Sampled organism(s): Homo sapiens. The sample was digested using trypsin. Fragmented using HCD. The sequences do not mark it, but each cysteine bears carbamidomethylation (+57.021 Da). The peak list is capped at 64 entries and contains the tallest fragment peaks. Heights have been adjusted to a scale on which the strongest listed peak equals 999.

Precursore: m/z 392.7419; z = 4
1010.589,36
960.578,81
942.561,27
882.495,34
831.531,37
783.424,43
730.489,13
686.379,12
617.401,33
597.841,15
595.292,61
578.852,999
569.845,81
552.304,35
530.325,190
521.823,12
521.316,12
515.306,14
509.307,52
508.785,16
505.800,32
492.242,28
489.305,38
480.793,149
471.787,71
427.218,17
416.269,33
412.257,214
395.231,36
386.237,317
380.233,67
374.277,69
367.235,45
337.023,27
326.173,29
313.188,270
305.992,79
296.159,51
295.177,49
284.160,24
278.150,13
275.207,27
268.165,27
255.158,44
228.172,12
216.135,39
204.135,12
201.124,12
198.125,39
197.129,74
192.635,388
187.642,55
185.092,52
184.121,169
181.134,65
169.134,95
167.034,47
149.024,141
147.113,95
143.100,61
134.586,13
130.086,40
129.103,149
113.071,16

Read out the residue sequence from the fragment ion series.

The precursor ion (m/z 392.7419, charge 4+) has a neutral mass of 1566.938 Da.

Series: y; read from: C-terminus; start: water plus a proton (19.018):
y1 147.113: +128.095 = K
y2 275.207: +128.094 = K
y3 374.277: +99.070 = V
y4 489.305: +115.028 = D
y5 617.401: +128.096 = K
y6 730.489: +113.088 = L/I
y7 831.531: +101.042 = T
y8 960.578: +129.047 = E
Whole peptide (MH+) minus the last y ion: 607.37 = a gap that this step does not resolve

With a proton (1.007) as the starting point, the b ladder from the N-terminus reads:
b2 216.135: +215.128 = a mass that would fit K + S
b3 313.188: +97.053 = P
b4 412.257: +99.069 = V
b5 509.307: +97.050 = P

From b 509.307, y 960.578 and the neutral mass: 99.07 = V

The steps fix <gap 215.128>PVPVETLKDVKK, where a mass stands for residues that they leave open. Read L as L or I.

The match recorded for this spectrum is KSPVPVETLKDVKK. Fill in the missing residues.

Gap 215.128 -> KS (215.127)
The whole peptide comes to 1566.934 Da, against 1566.938 measured.

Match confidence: 0.99
Peak assignments: 578.852 y10++, 386.237 y10+++, 313.188 b3, 412.257 b4, 530.325 y9++, 129.103 y1-H2O, 480.793 y8++, 147.113 y1, 169.134 PV-CO internal, 569.845 y10-H2O++, 960.578 y8, 197.129 PV internal, 471.787 y8-H2O++, 374.277 y3, 187.642 y3++, 185.092 SP internal, 509.307 b5, 296.159 b3-NH3, 295.177 b3-H2O, 255.158 b5++, 130.086 y1-NH3, 198.125 b2-H2O, 216.135 b2, 489.305 y4, 831.531 y7, 395.231 b4-NH3, 617.401 y5, 416.269 y7++, 326.173 PVE internal, 275.207 y2, 942.561 y8-H2O, 284.160 SPV internal, 427.218 PVET internal, 597.841 b11++, 730.489 y6, 228.172 VK internal, 521.316 y9-H2O++